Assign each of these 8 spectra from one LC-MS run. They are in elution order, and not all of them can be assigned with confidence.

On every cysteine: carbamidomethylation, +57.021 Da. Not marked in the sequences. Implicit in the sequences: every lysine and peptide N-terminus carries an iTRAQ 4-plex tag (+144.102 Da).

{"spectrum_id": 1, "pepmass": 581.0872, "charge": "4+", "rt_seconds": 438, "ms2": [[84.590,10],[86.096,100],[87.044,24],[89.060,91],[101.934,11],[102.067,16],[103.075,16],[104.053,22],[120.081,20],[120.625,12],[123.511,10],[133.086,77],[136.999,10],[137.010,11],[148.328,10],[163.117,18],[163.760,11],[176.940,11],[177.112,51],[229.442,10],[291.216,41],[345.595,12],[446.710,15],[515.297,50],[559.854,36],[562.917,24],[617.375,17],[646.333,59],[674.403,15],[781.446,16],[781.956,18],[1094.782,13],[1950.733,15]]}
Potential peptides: {"LEQMISQIDKLEDVVK via the M+1 peak": "90%"}
Calculated monoisotopic mass: 2319.3085 Da
Order taken from the database: L1-Q3, S6-I8, K10-V15
Marked peaks: 291.216 is y1, 559.854 is y7^2+, 617.375 is y8^2+, 781.446 is y11^2+, 515.297 is b3, 646.333 is b4, 86.096 is imm L/I, 104.053 is imm M

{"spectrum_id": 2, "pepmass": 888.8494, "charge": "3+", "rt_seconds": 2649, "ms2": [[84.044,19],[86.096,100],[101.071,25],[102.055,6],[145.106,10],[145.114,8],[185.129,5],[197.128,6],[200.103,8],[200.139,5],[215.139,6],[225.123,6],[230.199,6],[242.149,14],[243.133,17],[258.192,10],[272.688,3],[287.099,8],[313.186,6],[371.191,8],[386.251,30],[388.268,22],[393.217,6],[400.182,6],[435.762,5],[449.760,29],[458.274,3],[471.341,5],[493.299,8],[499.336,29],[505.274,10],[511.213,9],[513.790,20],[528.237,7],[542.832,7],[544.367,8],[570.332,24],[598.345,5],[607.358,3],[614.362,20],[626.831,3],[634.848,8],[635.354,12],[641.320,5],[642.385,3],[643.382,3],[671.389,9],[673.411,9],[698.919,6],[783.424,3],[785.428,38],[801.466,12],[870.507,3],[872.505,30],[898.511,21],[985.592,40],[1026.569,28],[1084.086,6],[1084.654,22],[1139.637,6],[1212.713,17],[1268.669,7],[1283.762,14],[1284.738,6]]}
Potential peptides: {"LQLN(+0.98)GNLQLELAQVLAQERPK": "99%"}
Calculated monoisotopic mass: 2663.5214 Da
Order taken from the database: L9-E10, P20-K21
Marked peaks: 388.268 is y2, 544.367 is y3, 272.688 is y3^2+, 673.411 is y4, 801.466 is y5, 872.505 is y6, 985.592 is y7, 493.299 is y7^2+, 1084.654 is y8, 542.832 is y8^2+, 1212.713 is y9, 1283.762 is y10, 642.385 is y10^2+, 698.919 is y11^2+, 258.192 is b1, 386.251 is b2, 499.336 is b3, 614.362 is b4, 671.389 is b5, 785.428 is b6, 898.511 is b7, 1026.569 is b8, 598.345 is y9-NH3^2+, 230.199 is a1, 471.341 is a3, 185.129 is LA internal, 200.103 is AQ internal, 215.139 is LE-CO internal, 225.123 is LE-H2O internal, 242.149 is QL internal, 243.133 is LE internal, 287.099 is N(+0.98)GN internal, 313.186 is LAQ internal, 371.191 is QLE internal, 400.182 is LN(+0.98)GN internal, 84.044 is imm E-H2O, 86.096 is imm L/I, 101.071 is imm Q, 102.055 is imm E

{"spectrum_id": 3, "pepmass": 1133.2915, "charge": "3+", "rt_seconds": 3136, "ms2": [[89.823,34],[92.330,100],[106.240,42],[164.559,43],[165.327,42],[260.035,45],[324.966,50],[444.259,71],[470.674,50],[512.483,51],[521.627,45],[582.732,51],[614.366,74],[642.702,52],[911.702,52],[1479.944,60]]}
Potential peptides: {"SPRNHLSSRPGASKVTSTITITPVTTSSAR": "35%"}
Marked peaks: none

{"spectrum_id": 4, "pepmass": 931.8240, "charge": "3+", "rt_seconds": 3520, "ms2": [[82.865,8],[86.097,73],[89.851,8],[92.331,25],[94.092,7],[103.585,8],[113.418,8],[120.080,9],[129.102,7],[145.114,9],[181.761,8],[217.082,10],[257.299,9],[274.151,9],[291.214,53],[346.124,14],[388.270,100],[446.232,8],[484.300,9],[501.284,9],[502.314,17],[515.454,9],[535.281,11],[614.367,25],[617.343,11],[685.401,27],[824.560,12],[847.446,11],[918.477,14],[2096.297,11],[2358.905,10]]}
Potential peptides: {"ELNLADSSLSEEALIQAM(+15.99)VDNPK via the M+2 peak": "90%"}
Calculated monoisotopic mass: 2790.4201 Da
Order taken from the database: L2-N3, D6-V19
Marked peaks: 291.214 is y1, 388.270 is y2, 502.314 is y3, 617.343 is y4, 274.151 is b1, 501.284 is b3, 614.367 is b4, 685.401 is b5, 484.300 is y3-H2O, 217.082 is SE internal, 346.124 is SEE internal, 86.097 is imm L/I

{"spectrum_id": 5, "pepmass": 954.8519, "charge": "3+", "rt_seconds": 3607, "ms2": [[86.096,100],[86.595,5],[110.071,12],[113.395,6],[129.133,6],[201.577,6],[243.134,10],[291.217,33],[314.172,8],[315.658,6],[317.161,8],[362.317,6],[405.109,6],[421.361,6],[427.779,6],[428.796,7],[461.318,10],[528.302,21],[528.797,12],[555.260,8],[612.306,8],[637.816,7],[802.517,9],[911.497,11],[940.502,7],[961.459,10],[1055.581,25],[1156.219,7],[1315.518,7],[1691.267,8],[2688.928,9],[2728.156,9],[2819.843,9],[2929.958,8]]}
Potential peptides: {"GDTHPLTLDEILDETQHLDIGLK via the M+1 peak": "85%"}
Calculated monoisotopic mass: 2860.5062 Da
Order taken from the database: G1-D2, T3-H4, P5-E10, I11-H17, L18-I20, G21-L22
Marked peaks: 291.217 is y1, 461.318 is y3, 802.517 is y6, 317.161 is b2, 555.260 is b4, 612.306 is b10^2+, 243.134 is EI internal, 86.096 is imm L/I, 110.071 is imm H

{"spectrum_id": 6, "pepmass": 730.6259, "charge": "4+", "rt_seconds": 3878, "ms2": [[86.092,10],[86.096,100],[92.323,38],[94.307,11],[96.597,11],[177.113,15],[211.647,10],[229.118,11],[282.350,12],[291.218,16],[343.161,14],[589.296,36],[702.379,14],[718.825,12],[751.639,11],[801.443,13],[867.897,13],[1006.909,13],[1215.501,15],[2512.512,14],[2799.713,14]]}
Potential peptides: {"VEESFNLQATHDLLYHRSDVEK via the M+1 peak": "30%", "VEESFN(+0.98)LQATHDLLYHRSDVEK": "20%", "VEESFNLQ(+0.98)ATHDLLYHRSDVEK": "10%"}
Marked peaks for the first candidate: 291.218 is y1, 702.379 is y10^2+, 589.296 is b4, 229.118 is DL internal, 86.096 is imm L/I

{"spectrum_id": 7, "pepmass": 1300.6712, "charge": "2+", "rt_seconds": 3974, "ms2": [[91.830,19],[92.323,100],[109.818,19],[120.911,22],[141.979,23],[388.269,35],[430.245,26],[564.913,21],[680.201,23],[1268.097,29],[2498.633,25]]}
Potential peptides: {"GLDIPEVDWIVQYDPPDDPK via the M+1 peak": "60%"}
Marked peaks: 388.269 is y2, 430.245 is b3

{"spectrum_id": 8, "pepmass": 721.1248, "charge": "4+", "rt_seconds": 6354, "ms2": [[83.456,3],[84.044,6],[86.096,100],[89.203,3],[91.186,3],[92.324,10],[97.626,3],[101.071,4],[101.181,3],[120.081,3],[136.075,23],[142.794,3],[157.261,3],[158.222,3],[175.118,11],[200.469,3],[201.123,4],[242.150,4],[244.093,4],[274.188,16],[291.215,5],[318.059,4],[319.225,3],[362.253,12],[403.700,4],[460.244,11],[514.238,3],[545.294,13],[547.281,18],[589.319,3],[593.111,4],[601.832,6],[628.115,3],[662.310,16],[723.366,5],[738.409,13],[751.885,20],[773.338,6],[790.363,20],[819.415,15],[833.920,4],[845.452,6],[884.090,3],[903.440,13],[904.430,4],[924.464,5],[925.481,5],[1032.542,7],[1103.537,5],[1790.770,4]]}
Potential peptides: {"RN(+0.98)DFQLIGIQDGYLSLLQDSGEVR": "90%"}
Calculated monoisotopic mass: 2880.4739 Da
Order taken from the database: R1-Q5, Q10-D11, Y13-L16, G21-E22
Marked peaks: 175.118 is y1, 274.188 is y2, 460.244 is y4, 547.281 is y5, 662.310 is y6, 790.363 is y7, 903.440 is y8, 925.481 is y17^2+, 403.700 is b5^2+, 1032.542 is b7, 545.294 is b8^2+, 601.832 is b9^2+, 723.366 is b11^2+, 751.885 is b12^2+, 773.338 is y7-NH3, 514.238 is b3-NH3, 924.464 is b15-H2O^2+, 201.123 is LS internal, 242.150 is QL internal, 244.093 is QD internal, 84.044 is imm E-H2O, 86.096 is imm L/I, 101.071 is imm Q, 120.081 is imm F, 136.075 is imm Y

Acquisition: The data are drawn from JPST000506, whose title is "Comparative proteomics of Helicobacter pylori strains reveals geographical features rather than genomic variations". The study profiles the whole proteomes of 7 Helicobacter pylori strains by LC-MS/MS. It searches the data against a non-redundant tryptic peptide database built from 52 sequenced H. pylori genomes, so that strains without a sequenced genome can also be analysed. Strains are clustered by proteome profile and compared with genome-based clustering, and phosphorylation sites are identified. Bacterial cell lysates digested with trypsin, with phosphopeptide analysis; LC-MS/MS on Q Exactive and TripleTOF 5600 instruments. Sample details: organism: Helicobacter pylori. The peptides result from digestion with trypsin.